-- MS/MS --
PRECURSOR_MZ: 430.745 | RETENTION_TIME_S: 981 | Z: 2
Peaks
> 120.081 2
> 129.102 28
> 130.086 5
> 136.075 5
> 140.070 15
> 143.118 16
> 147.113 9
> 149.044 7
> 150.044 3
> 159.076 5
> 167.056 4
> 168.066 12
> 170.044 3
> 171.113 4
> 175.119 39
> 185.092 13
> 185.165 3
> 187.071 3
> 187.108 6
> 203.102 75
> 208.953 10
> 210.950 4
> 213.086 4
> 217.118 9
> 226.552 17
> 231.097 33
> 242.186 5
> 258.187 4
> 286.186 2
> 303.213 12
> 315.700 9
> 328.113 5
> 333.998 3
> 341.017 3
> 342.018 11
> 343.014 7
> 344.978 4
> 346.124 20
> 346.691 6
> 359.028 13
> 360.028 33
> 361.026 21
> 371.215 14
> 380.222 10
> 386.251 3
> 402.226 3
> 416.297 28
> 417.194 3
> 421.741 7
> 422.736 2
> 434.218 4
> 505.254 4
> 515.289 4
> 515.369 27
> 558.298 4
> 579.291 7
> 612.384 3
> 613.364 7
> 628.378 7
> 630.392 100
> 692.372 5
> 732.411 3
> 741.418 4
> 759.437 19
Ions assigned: 175.119 = y1 +R, 303.213 = y2 +K, 416.297 = y3 +L, 515.369 = y4 +V, 258.187 = y4^2+, 630.392 = y5 +D, 315.700 = y5^2+, 759.437 = y6 +E, 380.222 = y6^2+, 231.097 = b2 +TE, 346.124 = b3 +D, 286.186 = y2-NH3, 612.384 = y5-H2O, 613.364 = y5-NH3, 741.418 = y6-H2O, 371.215 = y6-H2O^2+, 213.086 = b2-H2O, 328.113 = b3-H2O, 203.102 = a2, 421.741 = parent-H2O^2+, 242.186 = int LK
Putative IDs:
#1 TEDVLKR (confident)
Modified residues: none
Molecular formula: C36H65N11O13
Explained intensity: 56%
Bond coverage: 6 of 6
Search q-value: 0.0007
Source protein: Glycine--tRNA ligase beta subunit (glyS, A0ABX5QR21)
Location: 121-127
Protein's organism: Fervidobacterium changbaicum
Precursor neutral mass: 859.475 Da
Order taken from the database: none

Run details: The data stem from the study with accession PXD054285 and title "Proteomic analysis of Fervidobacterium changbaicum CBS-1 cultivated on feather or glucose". The sample material stems from Fervidobacterium changbaicum. Recorded for this sample: strain: CBS-1; genome: CP026721. Enzymatic digestion was performed using trypsin. Instrument | Orbitrap Exploris 480.